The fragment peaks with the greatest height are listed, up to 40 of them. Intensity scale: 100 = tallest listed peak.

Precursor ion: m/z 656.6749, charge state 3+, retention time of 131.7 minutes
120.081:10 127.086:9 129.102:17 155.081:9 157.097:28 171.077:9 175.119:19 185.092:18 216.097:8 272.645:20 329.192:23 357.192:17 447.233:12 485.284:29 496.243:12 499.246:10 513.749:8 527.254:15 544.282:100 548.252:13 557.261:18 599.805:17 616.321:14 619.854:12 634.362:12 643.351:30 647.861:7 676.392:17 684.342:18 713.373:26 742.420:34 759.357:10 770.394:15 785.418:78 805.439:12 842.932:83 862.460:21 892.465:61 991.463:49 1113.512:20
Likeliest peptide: SPVDGTRPSESIVVPGNTR
Chance of being right: 99%
Alternatives: none in contention
Modifications: none
Elemental formula: C82H138N26O30
Theoretical neutral mass: 1967.0072 Da
Precursor error: -2.2 ppm
Intensity explained: 62%
Bonds covered: 11 of 18
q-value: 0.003
Protein's organism: Homo sapiens
Observed mass: 1967.003 Da
Termini: one end was not made by the enzyme
Explained peaks:
120.081 10 ?
127.086 9 int PG-CO
129.102 17 ?
155.081 9 int PG
157.097 28 a2
171.077 9 ?
175.119 19 y1
185.092 18 b2
216.097 8 int NT
272.645 20 y5 2+
329.192 23 ?
357.192 17 ?
447.233 12 y4
485.284 29 ?
496.243 12 ?
499.246 10 ?
513.749 8 b10 2+
527.254 15 y5-NH3
544.282 100 y5
548.252 13 b11-H2O 2+
557.261 18 b6
599.805 17 ?
616.321 14 ?
619.854 12 ?
634.362 12 ?
643.351 30 y6
647.861 7 ?
676.392 17 ?
684.342 18 ?
713.373 26 ?
742.420 34 y7
759.357 10 ?
770.394 15 ?
785.418 78 y15 2+
805.439 12 ?
842.932 83 y16 2+
862.460 21 ?
892.465 61 y17 2+
991.463 49 ?
1113.512 20 b11

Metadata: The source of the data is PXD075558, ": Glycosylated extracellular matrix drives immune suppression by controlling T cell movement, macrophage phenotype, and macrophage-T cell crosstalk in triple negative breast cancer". Derived from Homo sapiens. Proteins were subjected to digestion with trypsin. Measured on Q Exactive.